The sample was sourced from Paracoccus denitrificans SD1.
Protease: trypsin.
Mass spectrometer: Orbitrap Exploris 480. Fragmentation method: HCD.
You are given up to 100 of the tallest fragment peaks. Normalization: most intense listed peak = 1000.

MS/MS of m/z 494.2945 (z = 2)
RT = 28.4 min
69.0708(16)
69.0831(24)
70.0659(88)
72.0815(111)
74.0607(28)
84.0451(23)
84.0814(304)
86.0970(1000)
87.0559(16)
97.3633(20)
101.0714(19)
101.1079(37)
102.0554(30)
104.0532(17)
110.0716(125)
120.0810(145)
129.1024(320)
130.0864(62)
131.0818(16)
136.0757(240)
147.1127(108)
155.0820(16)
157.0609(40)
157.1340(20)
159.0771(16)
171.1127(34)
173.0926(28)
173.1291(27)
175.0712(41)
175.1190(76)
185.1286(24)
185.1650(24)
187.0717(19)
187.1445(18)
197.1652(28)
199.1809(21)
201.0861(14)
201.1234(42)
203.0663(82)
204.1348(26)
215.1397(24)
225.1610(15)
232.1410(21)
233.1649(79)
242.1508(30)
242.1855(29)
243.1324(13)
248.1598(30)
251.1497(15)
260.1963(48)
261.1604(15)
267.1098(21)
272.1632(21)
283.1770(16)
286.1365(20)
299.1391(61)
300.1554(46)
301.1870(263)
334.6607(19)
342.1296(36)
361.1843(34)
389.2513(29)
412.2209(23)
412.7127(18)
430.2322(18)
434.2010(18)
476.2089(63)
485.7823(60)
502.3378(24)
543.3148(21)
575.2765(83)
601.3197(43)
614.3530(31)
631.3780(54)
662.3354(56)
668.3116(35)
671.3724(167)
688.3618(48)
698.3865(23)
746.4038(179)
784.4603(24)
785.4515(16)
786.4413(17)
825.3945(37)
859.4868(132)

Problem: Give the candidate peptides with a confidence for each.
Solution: KLDEIITR
Assignment confidence: firm
Alternative assignments: n/a

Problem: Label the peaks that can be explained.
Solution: 175.12: y1; 389.25: y3; 502.34: y4; 631.38: y5; 746.40: y6; 859.49: y7; 242.19: b2; 614.35: y5-NH3; 225.16: b2-NH3; 101.11: a1; 485.78: precursor-NH3 2+; 74.06: imm T; 84.05: imm E-H2O; 84.08: imm K-NH3; 86.10: imm L/I; 102.06: imm E
Likely interfering peptide: SDIGALEPGK (2+), giving 147.11: y1; 203.07: b2; 204.13: y2; 301.19: y3; 430.23: y4; 543.31: y5; 671.37: y7; 784.46: y8